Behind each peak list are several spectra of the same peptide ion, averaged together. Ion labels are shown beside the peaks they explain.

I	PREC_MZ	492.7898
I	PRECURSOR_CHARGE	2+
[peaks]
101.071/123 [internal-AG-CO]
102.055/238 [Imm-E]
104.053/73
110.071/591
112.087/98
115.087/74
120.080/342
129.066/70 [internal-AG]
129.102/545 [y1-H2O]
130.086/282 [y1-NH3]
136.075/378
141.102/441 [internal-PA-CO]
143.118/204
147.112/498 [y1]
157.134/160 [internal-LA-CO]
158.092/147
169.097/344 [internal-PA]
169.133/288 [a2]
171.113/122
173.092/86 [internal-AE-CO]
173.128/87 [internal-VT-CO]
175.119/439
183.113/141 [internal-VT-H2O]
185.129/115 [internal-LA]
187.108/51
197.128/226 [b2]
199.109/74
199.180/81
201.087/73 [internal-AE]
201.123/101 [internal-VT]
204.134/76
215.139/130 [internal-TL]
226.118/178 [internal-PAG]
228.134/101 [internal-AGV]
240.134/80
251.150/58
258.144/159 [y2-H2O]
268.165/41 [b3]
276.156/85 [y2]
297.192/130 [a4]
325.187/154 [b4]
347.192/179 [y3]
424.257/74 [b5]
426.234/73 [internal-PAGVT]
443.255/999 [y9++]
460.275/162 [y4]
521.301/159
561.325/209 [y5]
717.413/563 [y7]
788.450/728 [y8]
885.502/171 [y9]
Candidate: VPAGVTLAEK
Conf.: 99%
PTMs: none
Molecular formula: C44H77N11O14
Explained intensity: 72%
Taxon: Escherichia coli
Order taken from the database: none

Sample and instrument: The sample is from Escherichia coli. Fragmentation | HCD.